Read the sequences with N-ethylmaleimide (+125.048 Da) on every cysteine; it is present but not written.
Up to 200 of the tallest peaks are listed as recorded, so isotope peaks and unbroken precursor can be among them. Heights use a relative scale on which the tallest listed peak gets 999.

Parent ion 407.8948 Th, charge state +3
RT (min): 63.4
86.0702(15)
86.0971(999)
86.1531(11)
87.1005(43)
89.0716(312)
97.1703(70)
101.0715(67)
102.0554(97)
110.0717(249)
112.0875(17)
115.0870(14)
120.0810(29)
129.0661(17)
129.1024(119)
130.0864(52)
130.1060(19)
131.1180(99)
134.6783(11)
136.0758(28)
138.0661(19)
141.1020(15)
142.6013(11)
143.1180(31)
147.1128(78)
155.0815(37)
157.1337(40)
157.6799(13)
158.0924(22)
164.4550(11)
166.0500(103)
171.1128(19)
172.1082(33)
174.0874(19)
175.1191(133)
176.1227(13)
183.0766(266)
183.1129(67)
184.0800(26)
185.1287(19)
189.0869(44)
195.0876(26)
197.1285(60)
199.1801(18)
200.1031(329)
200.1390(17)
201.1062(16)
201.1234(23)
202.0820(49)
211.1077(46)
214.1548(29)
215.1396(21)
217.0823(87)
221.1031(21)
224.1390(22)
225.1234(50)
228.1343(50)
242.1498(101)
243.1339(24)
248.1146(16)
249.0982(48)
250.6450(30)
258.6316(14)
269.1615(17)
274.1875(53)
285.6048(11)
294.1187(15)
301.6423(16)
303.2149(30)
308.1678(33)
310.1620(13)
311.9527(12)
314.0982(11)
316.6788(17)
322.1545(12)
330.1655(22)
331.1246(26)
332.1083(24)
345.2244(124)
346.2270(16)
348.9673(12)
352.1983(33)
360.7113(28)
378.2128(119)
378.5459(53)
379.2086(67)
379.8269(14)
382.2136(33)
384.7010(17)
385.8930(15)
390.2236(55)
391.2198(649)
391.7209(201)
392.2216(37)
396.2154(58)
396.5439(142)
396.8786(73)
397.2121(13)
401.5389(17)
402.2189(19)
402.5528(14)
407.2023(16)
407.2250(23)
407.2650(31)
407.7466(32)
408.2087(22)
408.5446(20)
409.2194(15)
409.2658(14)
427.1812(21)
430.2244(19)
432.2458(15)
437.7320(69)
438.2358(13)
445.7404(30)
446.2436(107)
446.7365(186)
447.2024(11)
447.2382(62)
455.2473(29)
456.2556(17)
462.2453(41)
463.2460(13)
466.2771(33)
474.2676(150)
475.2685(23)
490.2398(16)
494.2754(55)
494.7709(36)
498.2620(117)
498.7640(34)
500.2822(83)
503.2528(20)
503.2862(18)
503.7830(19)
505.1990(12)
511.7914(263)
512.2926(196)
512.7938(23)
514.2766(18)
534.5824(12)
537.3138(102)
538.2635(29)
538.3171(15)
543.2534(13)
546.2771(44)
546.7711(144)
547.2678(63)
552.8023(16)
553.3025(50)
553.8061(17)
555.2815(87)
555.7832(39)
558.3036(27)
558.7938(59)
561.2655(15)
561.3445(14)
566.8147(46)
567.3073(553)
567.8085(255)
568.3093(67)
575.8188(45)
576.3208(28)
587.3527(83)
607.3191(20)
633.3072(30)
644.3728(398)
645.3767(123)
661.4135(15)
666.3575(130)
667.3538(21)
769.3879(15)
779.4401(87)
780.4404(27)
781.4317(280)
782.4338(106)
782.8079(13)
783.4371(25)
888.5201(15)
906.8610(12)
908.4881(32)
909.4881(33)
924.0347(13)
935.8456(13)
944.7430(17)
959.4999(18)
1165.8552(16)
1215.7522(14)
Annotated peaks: [(175.12, "y1"), (274.19, "y2"), (345.22, "y3"), (474.27, "y4"), (587.35, "y5"), (644.37, "y6"), (781.43, "y7"), (391.22, "y7++"), (909.49, "y8"), (455.25, "y8++"), (511.79, "y9++"), (575.82, "y10++"), (200.10, "b2"), (158.09, "y1-NH3"), (456.26, "y4-H2O"), (382.21, "y7-H2O++"), (446.24, "y8-H2O++"), (446.74, "y8-NH3++"), (566.81, "y10-H2O++"), (567.31, "y10-NH3++"), (183.08, "b2-NH3"), (430.22, "b8-H2O++"), (172.11, "a2"), (402.22, "precursor-NH3+++"), (143.12, "GL-CO internal"), (171.11, "GL internal"), (195.09, "HG internal"), (214.15, "QL-CO internal"), (215.14, "LE-CO internal"), (225.12, "LE-H2O internal"), (242.15, "QL internal"), (243.13, "LE internal"), (379.21, "LQH internal"), (86.10, "imm. L/I"), (101.07, "imm. Q"), (102.06, "imm. E"), (110.07, "imm. H"), (112.09, "imm. R-NH3"), (87.10, "imm. L/I 13C"), (176.12, "y1 13C"), (184.08, "b2-NH3 13C"), (201.11, "b2 13C"), (346.23, "y3 13C"), (391.72, "y7++ 13C"), (392.22, "y7++ 13C2"), (402.55, "precursor-NH3+++ 13C"), (447.24, "y8-NH3++ 13C"), (475.27, "y4 13C"), (512.29, "y9++ 13C"), (512.79, "y9++ 13C2"), (567.81, "y10-NH3++ 13C"), (568.31, "y10-NH3++ 13C2"), (576.32, "y10++ 13C"), (645.38, "y6 13C"), (782.43, "y7 13C"), (783.44, "y7 13C2")]
Sequences that fit:
  AQLQHGLEAVR, probability 99%
Modified residues: none; Chemical formula: C52H88N18O16; Explained intensity: 59%; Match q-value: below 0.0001; Protein's organism: Drosophila melanogaster

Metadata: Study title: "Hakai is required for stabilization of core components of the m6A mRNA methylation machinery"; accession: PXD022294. The sample is from Drosophila melanogaster. Recorded for this sample: strain: S2R+; material: cells; genotype: control knockdown (lacZ dsRNA). Digestion of the proteins employed trypsin. MS instrument: Q Exactive Plus | fragmentation: HCD.